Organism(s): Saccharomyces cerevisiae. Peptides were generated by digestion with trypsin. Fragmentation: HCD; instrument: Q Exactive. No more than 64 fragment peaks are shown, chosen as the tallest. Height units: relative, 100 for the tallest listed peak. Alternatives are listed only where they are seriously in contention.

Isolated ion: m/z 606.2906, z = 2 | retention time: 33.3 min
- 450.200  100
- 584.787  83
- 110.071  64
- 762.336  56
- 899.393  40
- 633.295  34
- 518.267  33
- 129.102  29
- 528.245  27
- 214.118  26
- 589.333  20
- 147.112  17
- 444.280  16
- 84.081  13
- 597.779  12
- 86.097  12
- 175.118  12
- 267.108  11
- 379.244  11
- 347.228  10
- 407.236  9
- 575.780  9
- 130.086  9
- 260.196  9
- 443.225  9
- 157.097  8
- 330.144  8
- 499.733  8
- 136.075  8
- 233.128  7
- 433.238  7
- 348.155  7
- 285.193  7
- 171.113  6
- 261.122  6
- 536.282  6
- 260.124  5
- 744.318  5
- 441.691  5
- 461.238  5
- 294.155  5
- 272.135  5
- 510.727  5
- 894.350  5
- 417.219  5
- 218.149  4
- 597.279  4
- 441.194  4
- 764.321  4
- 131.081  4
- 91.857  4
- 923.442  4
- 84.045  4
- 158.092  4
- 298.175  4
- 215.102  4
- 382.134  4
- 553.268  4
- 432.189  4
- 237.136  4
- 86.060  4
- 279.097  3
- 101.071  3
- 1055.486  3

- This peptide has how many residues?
  The peptide has 10 residues.

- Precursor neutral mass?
  By the relation M = (m/z − 1.00728) × 2, M is 1210.567 Da.

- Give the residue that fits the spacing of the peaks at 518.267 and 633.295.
  That is a gap of 115.028, so it matches aspartate (D) (residue mass 115.027).

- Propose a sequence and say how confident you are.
  [Carbamyl]-LGVHEDTQNR
P(correct): 0.90

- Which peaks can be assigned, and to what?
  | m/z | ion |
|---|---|
| 175.118 | y1 |
| 417.219 | y3 |
| 518.267 | y4 |
| 633.295 | y5 |
| 762.336 | y6 |
| 899.393 | y7 |
| 450.200 | y7^2 |
| 499.733 | y8^2 |
| 1055.486 | y9 |
| 528.245 | y9^2 |
| 157.097 | b1 |
| 214.118 | b2 |
| 158.092 | y1-NH3 |
| 272.135 | y2-NH3 |
| 744.318 | y6-H2O |
| 441.194 | y7-H2O^2 |
| 441.691 | y7-NH3^2 |
| 129.102 | a1 |
| 285.193 | a3 |
| 597.279 | p-H2O^2 |
| 597.779 | p-NH3^2 |
| 267.108 | int HE |
| 294.155 | int GVH |
| 382.134 | int HED |
| 84.045 | Imm-E-H2O |
| 86.097 | Imm-L/I |
| 101.071 | Imm-Q |
| 110.071 | Imm-H |

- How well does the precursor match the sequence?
  Compared with the calculated m/z (606.2918), the error amounts to -2.0 ppm.

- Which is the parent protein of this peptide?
  ATP-dependent molecular chaperone HSC82 (HSC82, P15108), residues 423 to 432; number of other genes with the same peptide: 1.

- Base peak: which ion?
  The peak at m/z 450.200 is y7^2: the last 7 residues (HEDTQNR), charge 2+.

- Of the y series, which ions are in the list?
  y1, y3, y4, y5, y6, y7, y8 and y9.